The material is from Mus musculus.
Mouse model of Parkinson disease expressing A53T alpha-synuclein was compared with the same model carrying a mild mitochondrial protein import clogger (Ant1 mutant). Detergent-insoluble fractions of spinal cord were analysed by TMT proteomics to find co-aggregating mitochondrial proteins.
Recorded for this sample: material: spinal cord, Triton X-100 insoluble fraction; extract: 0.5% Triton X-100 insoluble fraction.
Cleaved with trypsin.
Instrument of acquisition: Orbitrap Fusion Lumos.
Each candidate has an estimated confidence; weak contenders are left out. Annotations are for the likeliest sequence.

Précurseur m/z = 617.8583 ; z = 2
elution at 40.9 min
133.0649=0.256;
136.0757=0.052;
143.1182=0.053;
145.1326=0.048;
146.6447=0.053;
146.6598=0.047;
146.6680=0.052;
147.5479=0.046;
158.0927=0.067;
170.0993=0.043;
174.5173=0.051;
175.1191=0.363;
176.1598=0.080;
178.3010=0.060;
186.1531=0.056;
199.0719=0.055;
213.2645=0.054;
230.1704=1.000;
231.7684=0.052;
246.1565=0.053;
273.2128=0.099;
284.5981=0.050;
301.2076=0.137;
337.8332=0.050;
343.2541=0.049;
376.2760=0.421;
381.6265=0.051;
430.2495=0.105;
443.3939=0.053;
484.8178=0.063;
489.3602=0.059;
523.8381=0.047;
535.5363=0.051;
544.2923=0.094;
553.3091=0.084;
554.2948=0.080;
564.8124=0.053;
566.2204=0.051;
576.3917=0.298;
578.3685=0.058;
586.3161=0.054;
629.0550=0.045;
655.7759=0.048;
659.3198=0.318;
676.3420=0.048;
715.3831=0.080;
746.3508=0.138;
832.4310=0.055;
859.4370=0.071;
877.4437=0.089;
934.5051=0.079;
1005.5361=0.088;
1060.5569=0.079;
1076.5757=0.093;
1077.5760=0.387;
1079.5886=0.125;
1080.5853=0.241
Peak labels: {"376.28": "y1 +K[TMT6plex]", "489.36": "y2 +I", "576.39": "y3 +S", "934.51": "y6 +END", "301.21": "b1 +[TMT6plex]-A", "430.25": "b2 +E", "544.29": "b3 +N", "659.32": "b4 +D", "746.35": "b5 +S", "859.44": "b6 +I", "273.21": "a1", "230.17": "intact tag"}
First choice: [TMT6plex]-AENDSIK[TMT6plex] [firm, 99%]
Modified residues: a TMT 6/10/11-plex tag on the N-terminus and a TMT 6/10/11-plex tag on K7 | Chemical formula: C47[13C]8H93N11[15N]2O18 | Calculated mass: 1233.6971 Da | Share of listed intensity explained: 43% | Backbone bonds with an ion: 6 of 6 | Protein: Cytoplasmic polyadenylation element-binding protein 4 (Cpeb4, Q7TN98) | Residues: 396-402 | Taxon: Mus musculus | Neutral mass: 1233.702 Da